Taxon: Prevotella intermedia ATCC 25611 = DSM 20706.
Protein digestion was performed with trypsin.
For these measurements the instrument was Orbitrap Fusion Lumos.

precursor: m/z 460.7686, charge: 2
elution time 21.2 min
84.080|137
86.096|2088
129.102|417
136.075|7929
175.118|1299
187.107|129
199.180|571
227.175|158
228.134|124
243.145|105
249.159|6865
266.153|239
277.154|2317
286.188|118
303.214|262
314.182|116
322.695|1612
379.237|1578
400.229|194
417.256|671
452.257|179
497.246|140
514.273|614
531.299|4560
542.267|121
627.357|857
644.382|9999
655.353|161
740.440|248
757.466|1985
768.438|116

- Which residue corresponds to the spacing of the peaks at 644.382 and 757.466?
  The residue mass of leucine or isoleucine (L/I) is 113.084, which matches the gap of 113.084.

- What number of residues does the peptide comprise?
  7 residues.

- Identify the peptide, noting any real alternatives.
  YLINNKR 99%

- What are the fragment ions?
  644.382: y5; 136.075: imm(Y); 249.159: a2; 531.299: y4; 277.154: b2; 86.096: imm(L/I); 757.466: y6; 322.695: y5++; 379.237: y6++; 175.118: y1; 627.357: y5-NH3; 417.256: y3; 514.273: y4-NH3; 199.180: internal LI-CO; 303.214: y2; 740.440: y6-NH3; 266.153: y4++; 400.229: y3-NH3; 452.257: prec-NH3++; 227.175: internal LI; 84.080: imm(K-NH3); 228.134: internal IN; 286.188: y2-NH3; 314.182: y5-NH3++; 243.145: internal NK

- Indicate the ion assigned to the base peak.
  m/z 644.382 is y5: the last 5 residues (INNKR), charge 1+.

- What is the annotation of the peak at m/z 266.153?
  The ion at m/z 266.153 is y4++, corresponding to the last 4 residues (NNKR), charge 2+.

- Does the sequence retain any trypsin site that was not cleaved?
  1 altogether: after K6.